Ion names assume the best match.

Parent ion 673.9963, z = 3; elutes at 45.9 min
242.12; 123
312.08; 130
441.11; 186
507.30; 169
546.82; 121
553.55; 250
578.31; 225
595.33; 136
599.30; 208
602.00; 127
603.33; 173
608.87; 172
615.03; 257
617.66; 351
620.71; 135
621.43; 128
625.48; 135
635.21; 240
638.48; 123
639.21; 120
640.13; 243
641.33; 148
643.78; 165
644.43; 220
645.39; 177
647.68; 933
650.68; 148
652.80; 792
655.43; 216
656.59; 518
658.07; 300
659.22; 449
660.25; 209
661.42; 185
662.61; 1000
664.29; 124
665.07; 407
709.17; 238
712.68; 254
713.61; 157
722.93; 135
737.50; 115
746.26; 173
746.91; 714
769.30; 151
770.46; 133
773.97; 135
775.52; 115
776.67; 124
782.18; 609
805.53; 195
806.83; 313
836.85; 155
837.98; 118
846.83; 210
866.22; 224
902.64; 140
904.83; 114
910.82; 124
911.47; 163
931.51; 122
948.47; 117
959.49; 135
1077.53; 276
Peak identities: 507.30 (y3+ +K[Carbamidomethyl]FR); 578.31 (y4+ +A); 805.53 (y6+ +NL); 553.55 (y9++ +SNV); 617.66 (y10++ +Q); 746.26 (y12++ +EE); 782.18 (y13++ +A); 910.82 (y15++ +EE); 658.07 (b6+); 665.07 (b12++); 312.08 (b3-NH3+); 769.30 (b7-H2O+); 656.59 (b12-H2O++)
Candidate sequences:
- QAEEAEEQSNVNLAK[Carbamidomethyl]FR [more likely than not, 70%]
- something unlisted [less likely, 30%]

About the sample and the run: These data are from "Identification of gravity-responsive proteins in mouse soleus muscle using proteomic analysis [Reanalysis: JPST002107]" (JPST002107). The biological source of the sample is Mus musculus. Proteomic study of mouse soleus muscle under altered gravity (spaceflight, hypergravity and hindlimb unloading) to find gravity-responsive proteins linked to muscle and bone loss. Muscles from male C57BL/6J mice were analysed against matched controls, and soluble and insoluble protein fractions appear to have been measured separately. Protein digestion was performed with trypsin. How were the spectra acquired? On LTQ Orbitrap Elite, using CID. Expect fragment mass errors of up to 0.5 m/z.